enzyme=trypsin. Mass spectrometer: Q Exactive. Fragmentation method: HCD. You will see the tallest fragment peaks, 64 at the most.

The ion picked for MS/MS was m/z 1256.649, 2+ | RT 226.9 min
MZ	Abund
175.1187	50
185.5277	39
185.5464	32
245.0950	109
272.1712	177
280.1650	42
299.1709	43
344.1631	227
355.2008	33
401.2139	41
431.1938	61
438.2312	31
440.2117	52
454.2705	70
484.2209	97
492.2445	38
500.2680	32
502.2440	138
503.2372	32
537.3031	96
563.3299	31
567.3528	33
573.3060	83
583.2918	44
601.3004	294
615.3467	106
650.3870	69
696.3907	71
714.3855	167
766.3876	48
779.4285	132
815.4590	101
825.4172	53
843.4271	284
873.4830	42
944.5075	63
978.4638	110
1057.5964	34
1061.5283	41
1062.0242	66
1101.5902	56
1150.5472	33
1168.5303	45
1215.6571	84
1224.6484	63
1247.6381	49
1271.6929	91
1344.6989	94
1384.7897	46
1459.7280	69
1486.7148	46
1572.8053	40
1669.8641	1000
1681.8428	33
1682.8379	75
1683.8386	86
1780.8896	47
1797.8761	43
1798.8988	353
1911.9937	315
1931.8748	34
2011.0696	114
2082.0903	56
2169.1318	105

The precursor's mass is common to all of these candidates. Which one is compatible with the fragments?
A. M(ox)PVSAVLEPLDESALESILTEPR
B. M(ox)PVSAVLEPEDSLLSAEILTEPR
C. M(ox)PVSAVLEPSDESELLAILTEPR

A, sequence M(ox)PVSAVLEPLDESALESILTEPR. Matched b and y ion counts: 22 for A, 17 for B and 17 for C.

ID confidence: almost certain
What each peak is:
ion	m/z
y1	175.1187
b2	245.0950
y2	272.1712
b3-CH4SO	280.1650
b3	344.1631
y3	401.2139
b4	431.1938
b5-CH4SO	438.2312
b5-H2O	484.2209
b6-CH4SO	537.3031
int PVSAVL	567.3528
a6	573.3060
b6-H2O	583.2918
b6	601.3004
y5	615.3467
b7-CH4SO	650.3870
b7	714.3855
b8-CH4SO	779.4285
y7	815.4590
b8-H2O	825.4172
b8	843.4271
y8	944.5075
y9	1057.5964
y11	1215.6571
precursor-CH4SO^2	1224.6484
precursor-H2O^2	1247.6381
y12	1344.6989
y13	1459.7280
y14	1572.8053
y15	1669.8641
y16-H2O	1780.8896
y16	1798.8988
y17	1911.9937
y19	2082.0903
y20	2169.1318